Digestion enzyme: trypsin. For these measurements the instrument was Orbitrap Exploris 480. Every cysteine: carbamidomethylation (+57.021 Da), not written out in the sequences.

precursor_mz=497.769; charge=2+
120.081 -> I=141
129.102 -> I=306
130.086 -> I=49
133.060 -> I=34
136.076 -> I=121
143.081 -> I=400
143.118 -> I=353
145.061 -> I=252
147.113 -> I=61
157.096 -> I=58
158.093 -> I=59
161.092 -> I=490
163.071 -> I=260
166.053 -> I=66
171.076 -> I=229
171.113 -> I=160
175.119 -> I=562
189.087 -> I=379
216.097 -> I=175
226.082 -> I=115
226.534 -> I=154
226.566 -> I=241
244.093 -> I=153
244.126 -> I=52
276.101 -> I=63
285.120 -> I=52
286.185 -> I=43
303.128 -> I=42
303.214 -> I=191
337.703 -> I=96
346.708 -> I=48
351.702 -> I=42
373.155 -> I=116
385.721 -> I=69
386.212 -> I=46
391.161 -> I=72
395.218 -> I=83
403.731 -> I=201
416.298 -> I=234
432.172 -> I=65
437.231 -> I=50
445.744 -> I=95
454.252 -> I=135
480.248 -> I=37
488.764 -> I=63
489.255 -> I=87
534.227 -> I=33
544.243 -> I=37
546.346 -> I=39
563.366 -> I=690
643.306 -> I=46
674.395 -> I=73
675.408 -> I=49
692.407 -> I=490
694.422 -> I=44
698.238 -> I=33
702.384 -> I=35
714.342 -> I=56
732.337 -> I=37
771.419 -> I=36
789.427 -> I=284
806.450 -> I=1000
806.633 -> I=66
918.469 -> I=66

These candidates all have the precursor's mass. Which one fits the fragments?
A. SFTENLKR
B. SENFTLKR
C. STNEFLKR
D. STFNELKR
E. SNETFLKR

It's C: STNEFLKR.

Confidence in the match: 99%
Fragment annotation: 175.119 is y1, 303.214 is y2, 416.298 is y3, 563.366 is y4, 692.407 is y5, 346.708 is y5++, 806.450 is y6, 403.731 is y6++, 454.252 is y7++, 189.087 is b2, 303.128 is b3, 432.172 is b4, 158.093 is y1-NH3, 286.185 is y2-NH3, 674.395 is y5-H2O, 337.703 is y5-H2O++, 789.427 is y6-NH3, 395.218 is y6-NH3++, 445.744 is y7-NH3++, 171.076 is b2-H2O, 285.120 is b3-H2O, 161.092 is a2, 488.764 is parent-H2O++, 489.255 is parent-NH3++, 216.097 is int TN, 226.082 is int NE-H2O, 244.093 is int NE, 391.161 is int NEF, 120.081 is F immonium